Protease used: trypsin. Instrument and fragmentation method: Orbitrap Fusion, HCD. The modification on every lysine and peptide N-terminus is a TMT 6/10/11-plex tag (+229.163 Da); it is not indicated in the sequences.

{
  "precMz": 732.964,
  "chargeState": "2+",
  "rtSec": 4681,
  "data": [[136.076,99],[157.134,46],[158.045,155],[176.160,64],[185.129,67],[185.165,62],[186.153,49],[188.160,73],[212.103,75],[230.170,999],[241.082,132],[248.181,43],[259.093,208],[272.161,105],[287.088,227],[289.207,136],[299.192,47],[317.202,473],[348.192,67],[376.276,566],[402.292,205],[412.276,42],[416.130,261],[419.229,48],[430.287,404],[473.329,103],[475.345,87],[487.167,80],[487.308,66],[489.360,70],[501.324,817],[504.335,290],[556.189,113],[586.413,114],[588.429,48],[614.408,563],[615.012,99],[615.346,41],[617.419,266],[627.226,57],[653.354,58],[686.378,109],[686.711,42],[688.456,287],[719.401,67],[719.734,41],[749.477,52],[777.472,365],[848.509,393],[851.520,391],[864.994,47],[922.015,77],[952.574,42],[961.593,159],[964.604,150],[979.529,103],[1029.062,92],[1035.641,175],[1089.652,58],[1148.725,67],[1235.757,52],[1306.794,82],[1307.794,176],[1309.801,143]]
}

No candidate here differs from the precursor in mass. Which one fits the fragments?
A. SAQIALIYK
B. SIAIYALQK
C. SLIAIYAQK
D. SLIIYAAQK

(B)

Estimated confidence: high
Peaks accounted for:
whole tag	230.17
b3	501.32
y1	376.28
b4	614.41
b1	317.20
b2	430.29
b6	848.51
y5	851.52
b5	777.47
y2	504.34
y4	688.46
y3	617.42
a2	402.29
y7	1035.64
b7	961.59
y6	964.60
a1	289.21
a4	586.41
a3	473.33
imm Y	136.08
y8	1148.73
internal IA	185.13
internal AIY	348.19
y2-NH3	487.31
b8	1089.65
a5	749.48
internal AIYA	419.23
internal IA-CO	157.13
b2-H2O	412.28